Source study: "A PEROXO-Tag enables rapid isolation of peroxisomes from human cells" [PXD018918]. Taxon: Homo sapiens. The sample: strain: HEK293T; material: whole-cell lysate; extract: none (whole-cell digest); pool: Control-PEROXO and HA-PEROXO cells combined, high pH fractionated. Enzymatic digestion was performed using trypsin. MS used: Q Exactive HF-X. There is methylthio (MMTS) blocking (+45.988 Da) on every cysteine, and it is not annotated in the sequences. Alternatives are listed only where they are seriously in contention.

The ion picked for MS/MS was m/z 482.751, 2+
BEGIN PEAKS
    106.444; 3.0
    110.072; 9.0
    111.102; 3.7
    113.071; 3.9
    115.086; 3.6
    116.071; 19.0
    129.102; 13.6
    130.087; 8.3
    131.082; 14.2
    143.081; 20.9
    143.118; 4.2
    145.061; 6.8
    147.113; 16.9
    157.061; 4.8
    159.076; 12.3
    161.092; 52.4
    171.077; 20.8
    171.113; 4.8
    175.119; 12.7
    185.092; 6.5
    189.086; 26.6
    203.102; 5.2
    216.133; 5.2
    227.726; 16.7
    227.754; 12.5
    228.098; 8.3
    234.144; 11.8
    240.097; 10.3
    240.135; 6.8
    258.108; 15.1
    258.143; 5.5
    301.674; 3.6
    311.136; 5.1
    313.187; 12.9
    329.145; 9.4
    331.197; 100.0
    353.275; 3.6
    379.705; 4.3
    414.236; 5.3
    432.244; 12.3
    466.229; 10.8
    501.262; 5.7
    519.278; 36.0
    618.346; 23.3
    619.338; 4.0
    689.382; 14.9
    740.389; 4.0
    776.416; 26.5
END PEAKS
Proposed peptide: TSSAVSTPSK (99%)
Mods: none
Matched intensity: 73%
Cleavages seen: 8 of 9
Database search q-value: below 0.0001
Protein: RNA-binding protein 27 (RBM27, Q9P2N5)
Taxon: Homo sapiens
Precursor neutral mass: 963.487 Da
Ions assigned: 147.113 = y1+ | 234.144 = y2+ | 331.197 = y3+ | 432.244 = y4+ | 519.278 = y5+ | 618.346 = y6+ | 689.382 = y7+ | 776.416 = y8+ | 189.086 = b2+ | 129.102 = y1-H2O+ | 130.087 = y1-NH3+ | 216.133 = y2-H2O+ | 313.187 = y3-H2O+ | 414.236 = y4-H2O+ | 501.262 = y5-H2O+ | 379.705 = y8-H2O++ | 171.077 = b2-H2O+ | 258.108 = b3-H2O+ | 329.145 = b4-H2O+ | 161.092 = a2+ | 131.082 = int SA-CO | 143.118 = int AV-CO | 159.076 = int SA | 171.113 = int AV | 185.092 = int PS | 240.135 = int SAV-H2O | 258.143 = int SAV